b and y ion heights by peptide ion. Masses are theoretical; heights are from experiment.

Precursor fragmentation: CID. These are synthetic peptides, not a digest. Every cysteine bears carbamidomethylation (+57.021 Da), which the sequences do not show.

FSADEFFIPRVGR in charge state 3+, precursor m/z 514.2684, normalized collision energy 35
235.11 <10> b2;
292.68 <2> y5^2;
349.23 <6> y6^2;
421.17 <2> b4;
422.76 <5> y7^2;
496.30 <7> y8^2;
560.82 <6> y9^2;
618.33 <24> y10^2;
653.85 <100> y11^2;
655.33 <16> b11^2;
697.28 <38> b6

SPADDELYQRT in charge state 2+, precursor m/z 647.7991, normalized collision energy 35
185.09 <2> b2;
256.13 <8> b3;
276.17 <15> y2;
371.16 <14> b4;
404.23 <30> y3;
405.21 <4> y6^2;
486.18 <17> b5;
555.76 <2> y9^2;
567.29 <74> y4;
588.27 <100> b10^2;
604.28 <40> y10^2;
615.23 <11> b6;
680.37 <33> y5;
728.31 <19> b7;
809.42 <24> y6;
891.37 <10> b8;
924.44 <24> y7;
1019.43 <8> b9;
1039.47 <27> y8;
1110.51 <20> y9

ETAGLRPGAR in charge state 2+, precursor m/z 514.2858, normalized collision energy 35
175.12 <12> y1;
303.18 <3> y3;
363.72 <13> y7^2;
391.71 <2> b8^2;
399.24 <8> y8^2;
400.23 <51> y4;
427.23 <1> b9^2;
449.76 <100> y9^2;
472.24 <2> b5;
556.33 <2> y5;
628.34 <18> b6;
726.44 <3> y7;
782.42 <1> b8;
797.47 <2> y8;
853.45 <18> b9

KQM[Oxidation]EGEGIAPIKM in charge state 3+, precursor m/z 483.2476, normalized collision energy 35
150.06 <7> y1;
244.65 <19> y4^2;
257.16 <3> b2;
278.15 <13> y2;
280.17 <23> y5^2;
295.63 <1> b5^2;
336.71 <5> y6^2;
360.16 <5> b6^2;
365.22 <10> y7^2;
388.67 <6> b7^2;
391.24 <6> y3;
404.20 <3> b3;
429.74 <4> y8^2;
445.21 <100> b8^2;
458.25 <8> y9^2;
488.29 <58> y4;
522.77 <2> y10^2;
529.25 <3> b10^2;
533.24 <3> b4;
559.33 <66> y5;
585.79 <17> b11^2;
590.26 <3> b5;
596.29 <1> y11^2;
649.84 <50> b12^2;
660.32 <6> y12^2;
672.41 <4> y6;
719.30 <8> b6;
729.43 <5> y7;
776.32 <9> b7;
889.41 <15> b8;
960.45 <6> b9